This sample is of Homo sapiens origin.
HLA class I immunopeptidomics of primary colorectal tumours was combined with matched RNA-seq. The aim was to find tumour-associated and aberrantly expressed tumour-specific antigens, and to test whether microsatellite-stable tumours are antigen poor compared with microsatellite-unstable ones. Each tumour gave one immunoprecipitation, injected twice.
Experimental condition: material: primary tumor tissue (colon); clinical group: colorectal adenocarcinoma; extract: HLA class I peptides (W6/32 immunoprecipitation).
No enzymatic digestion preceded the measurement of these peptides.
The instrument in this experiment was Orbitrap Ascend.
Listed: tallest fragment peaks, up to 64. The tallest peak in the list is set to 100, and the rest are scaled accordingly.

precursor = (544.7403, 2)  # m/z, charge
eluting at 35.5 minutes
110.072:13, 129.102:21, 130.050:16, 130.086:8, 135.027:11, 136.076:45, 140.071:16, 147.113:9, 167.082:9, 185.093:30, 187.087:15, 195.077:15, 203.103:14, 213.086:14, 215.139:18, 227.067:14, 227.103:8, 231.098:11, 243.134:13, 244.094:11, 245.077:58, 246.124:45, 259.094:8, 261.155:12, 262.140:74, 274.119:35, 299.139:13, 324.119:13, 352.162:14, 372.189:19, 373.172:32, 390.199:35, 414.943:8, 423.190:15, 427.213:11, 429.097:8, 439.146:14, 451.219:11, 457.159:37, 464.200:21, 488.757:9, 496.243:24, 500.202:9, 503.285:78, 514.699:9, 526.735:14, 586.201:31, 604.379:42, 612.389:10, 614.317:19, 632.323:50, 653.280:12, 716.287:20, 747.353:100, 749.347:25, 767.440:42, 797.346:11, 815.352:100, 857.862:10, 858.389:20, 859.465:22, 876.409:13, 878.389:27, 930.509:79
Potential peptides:
1. (pyro)-QTEDELQDK (0.99)
Modified residues: cyclisation to pyroglutamate on the N-terminus; Mass error: -0.8 ppm; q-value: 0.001; Protein: Beta-casein (CSN2, P02666); Residues: 55-63; Observed mass: 1087.466 Da; Stretches of unproven order: Q1-T2
Peaks accounted for: {"y1-H2O": 129.102, "y1-NH3": 130.086, "y1": 147.113, "a2": 185.093, "b2-H2O": 195.077, "b2": 213.086, "y2": 262.140, "b3-H2O": 324.119, "y3-H2O": 372.189, "y3-NH3": 373.172, "y3": 390.199, "b4-H2O": 439.146, "b4": 457.159, "y4": 503.285, "b5": 586.201, "y5-H2O": 614.317, "y5": 632.323, "y6": 747.353, "y7-H2O": 858.389, "y7": 876.409}